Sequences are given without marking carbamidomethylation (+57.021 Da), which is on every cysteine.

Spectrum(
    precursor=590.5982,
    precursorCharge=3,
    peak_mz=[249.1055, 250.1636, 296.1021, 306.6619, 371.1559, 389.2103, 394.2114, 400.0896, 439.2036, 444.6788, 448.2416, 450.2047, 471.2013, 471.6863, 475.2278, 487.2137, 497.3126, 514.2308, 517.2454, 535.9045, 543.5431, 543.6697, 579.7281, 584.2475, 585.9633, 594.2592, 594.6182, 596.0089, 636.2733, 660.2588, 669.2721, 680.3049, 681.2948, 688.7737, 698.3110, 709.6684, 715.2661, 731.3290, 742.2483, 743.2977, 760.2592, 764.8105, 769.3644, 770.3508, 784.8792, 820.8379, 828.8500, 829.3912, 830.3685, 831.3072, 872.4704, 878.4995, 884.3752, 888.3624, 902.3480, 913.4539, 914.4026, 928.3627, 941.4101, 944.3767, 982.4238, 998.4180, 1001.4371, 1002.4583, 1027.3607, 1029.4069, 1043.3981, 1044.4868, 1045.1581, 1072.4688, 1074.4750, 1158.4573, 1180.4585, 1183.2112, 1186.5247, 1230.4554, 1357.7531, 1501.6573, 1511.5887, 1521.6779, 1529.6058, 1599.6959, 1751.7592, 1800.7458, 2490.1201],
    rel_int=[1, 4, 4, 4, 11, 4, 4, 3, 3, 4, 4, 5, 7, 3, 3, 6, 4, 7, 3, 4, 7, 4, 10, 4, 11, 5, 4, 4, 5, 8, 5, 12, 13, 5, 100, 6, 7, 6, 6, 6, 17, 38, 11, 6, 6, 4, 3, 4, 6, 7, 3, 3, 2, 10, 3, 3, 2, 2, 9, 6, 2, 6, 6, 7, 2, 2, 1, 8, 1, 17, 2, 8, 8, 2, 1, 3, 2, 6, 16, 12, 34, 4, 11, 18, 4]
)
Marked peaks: 249.1055 y(2); 487.2137 y(4); 698.3110 y(6); 884.3752 y(8); 941.4101 y(9); 471.2013 y(9)++; 998.4180 y(10); 1158.4573 y(11); 579.7281 y(11)++; 764.8105 y(15)++; 828.8500 y(16)++; 497.3126 b(5); 829.3912 b(8); 1001.4371 b(10); 1072.4688 b(11); 1521.6779 b(15); 680.3049 y(6)-H2O; 681.2948 y(6)-NH3; 1511.5887 y(15)-NH3; 371.1559 internal PGTD
Likeliest peptide: LKPGTDCGGDAPNHTTE (confident)
PTMs: only the fixed ones; Elemental formula: C71H112N22O29S; Calculated mass: 1768.7686 Da; Matched intensity: 44%; Bond coverage: 11 of 16; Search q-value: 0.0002; Organism: Homo sapiens

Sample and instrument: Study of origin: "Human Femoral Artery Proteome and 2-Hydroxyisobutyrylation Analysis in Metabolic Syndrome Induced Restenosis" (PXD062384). The analysed material came from Homo sapiens. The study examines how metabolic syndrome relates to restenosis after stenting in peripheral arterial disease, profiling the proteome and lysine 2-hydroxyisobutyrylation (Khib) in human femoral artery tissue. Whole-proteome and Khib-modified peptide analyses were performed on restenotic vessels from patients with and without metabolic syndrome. The enzyme used for digestion was trypsin. Which instrument? timsTOF Pro. Charge deconvolution was applied to those fragments whose charge was readable.